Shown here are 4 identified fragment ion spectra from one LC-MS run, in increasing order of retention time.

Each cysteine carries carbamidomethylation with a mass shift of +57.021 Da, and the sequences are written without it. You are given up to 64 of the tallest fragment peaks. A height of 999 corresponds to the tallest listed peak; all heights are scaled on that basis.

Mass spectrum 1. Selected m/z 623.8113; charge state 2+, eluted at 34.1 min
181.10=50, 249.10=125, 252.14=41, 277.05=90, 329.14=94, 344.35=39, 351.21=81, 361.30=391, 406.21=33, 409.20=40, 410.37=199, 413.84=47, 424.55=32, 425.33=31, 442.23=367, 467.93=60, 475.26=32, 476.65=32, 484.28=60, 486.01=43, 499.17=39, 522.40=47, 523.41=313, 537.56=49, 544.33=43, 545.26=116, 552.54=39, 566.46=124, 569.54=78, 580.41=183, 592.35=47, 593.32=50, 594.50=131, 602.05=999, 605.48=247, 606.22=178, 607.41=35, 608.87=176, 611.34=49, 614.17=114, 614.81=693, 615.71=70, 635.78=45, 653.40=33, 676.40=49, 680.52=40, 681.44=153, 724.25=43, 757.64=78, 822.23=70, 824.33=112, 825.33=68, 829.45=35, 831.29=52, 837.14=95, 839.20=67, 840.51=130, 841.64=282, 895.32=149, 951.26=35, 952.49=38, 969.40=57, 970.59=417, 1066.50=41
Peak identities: [(181.10, "y_1 +R(+6.02)"), (410.37, "y_3 +TQ"), (523.41, "y_4 +L"), (594.50, "y_5 +A"), (681.44, "y_6 +S"), (841.64, "y_7 +C"), (970.59, "y_8 +E"), (486.01, "y_8²⁺"), (277.05, "b_2 +YL"), (406.21, "b_3 +E"), (566.46, "b_4 +C"), (653.40, "b_5 +S"), (952.49, "y_8-H2O"), (249.10, "a_2"), (614.81, "p-H2O²⁺")]
Ranked matches: {"YLECSALTQR(+6.02)": "confident, 99%"}
Modifications: a heavy SILAC label on R10
Precursor mass error: -3.1 ppm
Matched intensity: 35%
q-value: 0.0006
Precursor neutral mass: 1245.608 Da

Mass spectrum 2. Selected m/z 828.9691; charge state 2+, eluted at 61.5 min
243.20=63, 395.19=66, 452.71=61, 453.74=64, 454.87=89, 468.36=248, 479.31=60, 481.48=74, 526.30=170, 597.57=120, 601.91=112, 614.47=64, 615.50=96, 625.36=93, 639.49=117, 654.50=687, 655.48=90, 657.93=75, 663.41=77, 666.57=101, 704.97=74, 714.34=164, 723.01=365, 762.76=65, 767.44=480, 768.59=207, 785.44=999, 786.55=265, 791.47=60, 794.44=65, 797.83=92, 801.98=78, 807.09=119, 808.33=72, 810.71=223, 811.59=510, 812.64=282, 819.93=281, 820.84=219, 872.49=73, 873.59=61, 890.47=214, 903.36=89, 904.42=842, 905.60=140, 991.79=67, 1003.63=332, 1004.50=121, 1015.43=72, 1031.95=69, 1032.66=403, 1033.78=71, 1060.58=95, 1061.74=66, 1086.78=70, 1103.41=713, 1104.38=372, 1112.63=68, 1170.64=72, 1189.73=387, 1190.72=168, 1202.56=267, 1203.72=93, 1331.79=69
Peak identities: [(468.36, "y_4"), (654.50, "y_6 +GE"), (767.44, "y_7 +L"), (904.42, "y_8 +H"), (452.71, "y_8²⁺"), (1032.66, "y_9 +Q"), (1103.41, "y_10 +A"), (1202.56, "y_11 +V"), (601.91, "y_11²⁺"), (1331.79, "y_12 +E"), (666.57, "y_12²⁺"), (723.01, "y_13²⁺ +L"), (625.36, "b_6"), (890.47, "b_8 +QH"), (1003.63, "b_9 +L"), (1060.58, "b_10 +G"), (1189.73, "b_11 +E"), (1015.43, "y_9-NH3"), (872.49, "b_8-H2O"), (526.30, "a_5"), (597.57, "y_5 or a_6"), (819.93, "p-H2O²⁺"), (655.48, "y_6 M+1"), (768.59, "y_7 M+1"), (905.60, "y_8 M+1"), (1004.50, "b_9 M+1"), (1033.78, "y_9 M+1"), (1061.74, "b_10 M+1"), (1104.38, "y_10 M+1"), (1190.72, "b_11 M+1"), (1203.72, "y_11 M+1")]
Ranked matches: {"LVLEVAQHLGESTVR(+6.02)": "confident, 99%"}
Modifications: a heavy SILAC label on R15
Precursor mass error: -4.0 ppm
Matched intensity: 62%
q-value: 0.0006
Protein match: ATP synthase F(1) complex catalytic subunit beta, mitochondrial (Atp5f1b, P56480)
Protein positions: 95-109
Precursor neutral mass: 1655.924 Da

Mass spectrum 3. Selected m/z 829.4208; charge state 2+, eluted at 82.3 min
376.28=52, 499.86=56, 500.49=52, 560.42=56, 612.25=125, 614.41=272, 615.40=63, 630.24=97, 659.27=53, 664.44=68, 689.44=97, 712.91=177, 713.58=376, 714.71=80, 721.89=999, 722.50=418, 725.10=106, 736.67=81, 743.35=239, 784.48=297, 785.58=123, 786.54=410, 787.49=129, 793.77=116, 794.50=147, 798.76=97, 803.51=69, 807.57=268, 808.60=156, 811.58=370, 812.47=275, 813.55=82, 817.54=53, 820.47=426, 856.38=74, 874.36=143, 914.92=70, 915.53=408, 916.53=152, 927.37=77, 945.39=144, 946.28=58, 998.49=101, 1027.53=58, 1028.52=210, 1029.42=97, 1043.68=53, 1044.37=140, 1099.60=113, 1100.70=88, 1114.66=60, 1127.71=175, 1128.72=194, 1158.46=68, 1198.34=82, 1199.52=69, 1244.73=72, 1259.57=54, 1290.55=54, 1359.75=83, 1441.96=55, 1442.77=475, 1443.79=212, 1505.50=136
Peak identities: [(500.49, "y_4"), (614.41, "y_5 +N"), (713.58, "y_6 +V"), (784.48, "y_7 +A"), (915.53, "y_8 +M"), (1028.52, "y_9 +I"), (1099.60, "y_10 +A"), (1442.77, "y_13 +PDM"), (721.89, "y_13²⁺"), (630.24, "b_6"), (743.35, "b_7 +I"), (874.36, "b_8 +M"), (945.39, "b_9 +A"), (1044.37, "b_10 +V"), (1158.46, "b_11 +N"), (1259.57, "b_12 +T"), (664.44, "y_12-H2O²⁺"), (712.91, "y_13-H2O²⁺"), (612.25, "b_6-H2O"), (856.38, "b_8-H2O"), (927.37, "b_9-H2O"), (1027.53, "b_10-NH3"), (820.47, "p-H2O²⁺"), (615.40, "y_5 M+1"), (714.71, "y_6 M+1"), (785.58, "y_7 M+1"), (916.53, "y_8 M+1"), (946.28, "b_9 M+1"), (1029.42, "y_9 M+1"), (1100.70, "y_10 M+1"), (1443.79, "y_13 M+1")]
Ranked matches: {"SQPDMAIMAVNTFVK(+6.02)": "confident, 99%"}
Modifications: a heavy SILAC label on K15
Precursor mass error: -2.4 ppm
Matched intensity: 58%
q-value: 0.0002
Protein match: AP-1 complex subunit beta-1 (Ap1b1, O35643)
Protein positions: 79-93
Precursor neutral mass: 1656.827 Da

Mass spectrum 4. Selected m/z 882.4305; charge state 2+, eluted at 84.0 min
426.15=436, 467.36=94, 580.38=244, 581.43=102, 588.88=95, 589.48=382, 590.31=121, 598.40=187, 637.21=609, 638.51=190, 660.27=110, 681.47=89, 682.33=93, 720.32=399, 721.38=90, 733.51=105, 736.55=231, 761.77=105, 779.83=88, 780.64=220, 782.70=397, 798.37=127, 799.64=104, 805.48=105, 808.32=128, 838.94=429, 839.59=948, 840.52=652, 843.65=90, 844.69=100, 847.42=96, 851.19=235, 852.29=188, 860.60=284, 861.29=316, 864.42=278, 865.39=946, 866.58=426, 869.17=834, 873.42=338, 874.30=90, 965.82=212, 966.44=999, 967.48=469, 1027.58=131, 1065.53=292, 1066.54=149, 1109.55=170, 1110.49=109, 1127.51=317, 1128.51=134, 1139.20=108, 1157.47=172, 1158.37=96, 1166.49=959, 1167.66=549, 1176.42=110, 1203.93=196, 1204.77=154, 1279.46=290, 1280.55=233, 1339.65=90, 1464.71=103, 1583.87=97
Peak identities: [(426.15, "y_4"), (589.48, "y_5 +Y"), (720.32, "y_6 +M"), (851.19, "y_7 +M"), (966.44, "y_8 +D"), (1065.53, "y_9 +V"), (1166.49, "y_10 +T"), (1279.46, "y_11 +I"), (1464.71, "y_13 +GQ"), (782.70, "y_14²⁺ +V"), (598.40, "b_6"), (798.37, "b_8 +TV"), (1583.87, "b_15"), (467.36, "b_5-H2O"), (580.38, "b_6-H2O"), (681.47, "b_7-H2O"), (682.33, "b_7-NH3"), (1027.58, "b_10-NH3"), (1157.47, "b_11-H2O"), (873.42, "p-H2O²⁺"), (590.31, "y_5 M+1"), (721.38, "y_6 M+1"), (967.48, "y_8 M+1"), (1066.54, "y_9 M+1"), (1158.37, "b_11-H2O M+1"), (1167.66, "y_10 M+1"), (1280.55, "y_11 M+1")]
Ranked matches: {"TVVGQITVDMMYGGMR(+6.02)": "confident, 99%"}
Modifications: a heavy SILAC label on R16
Precursor mass error: -2.7 ppm
Matched intensity: 45%
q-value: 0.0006
Precursor neutral mass: 1762.846 Da

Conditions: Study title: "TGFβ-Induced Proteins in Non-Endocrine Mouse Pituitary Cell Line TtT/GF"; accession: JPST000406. The material is from Mus musculus. Sample conditions: strain: TtT/GF; material: cultured cells; silac mix: vehicle (light) and TGFβ (heavy); fraction: fraction 8. Proteolysis: trypsin. Instrument: LTQ Orbitrap. Fragment m/z values are accurate only to about 0.5.